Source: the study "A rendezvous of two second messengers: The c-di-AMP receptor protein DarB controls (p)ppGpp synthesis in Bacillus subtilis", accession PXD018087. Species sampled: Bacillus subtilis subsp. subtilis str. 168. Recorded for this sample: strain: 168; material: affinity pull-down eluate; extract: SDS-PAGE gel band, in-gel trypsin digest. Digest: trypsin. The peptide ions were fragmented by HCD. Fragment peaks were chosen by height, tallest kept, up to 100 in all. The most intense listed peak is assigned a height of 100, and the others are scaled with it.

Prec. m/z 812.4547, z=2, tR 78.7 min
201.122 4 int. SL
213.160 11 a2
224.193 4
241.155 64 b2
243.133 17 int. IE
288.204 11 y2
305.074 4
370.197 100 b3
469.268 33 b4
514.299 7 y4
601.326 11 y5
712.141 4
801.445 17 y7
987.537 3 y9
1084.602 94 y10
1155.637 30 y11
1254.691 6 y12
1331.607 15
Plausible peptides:
- [Formyl]-VIEVAPSVSLSPELR (85%)
- other (15%)
Monoisotopic mass: 1622.8879 Da | Matched intensity: 94% | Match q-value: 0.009 | From protein: Pyruvate carboxylase (pyc, Q9KWU4) | Order not fixed by the main ion series: V1-I2, S7-V8, S9-L10, P12-E13, L14-R15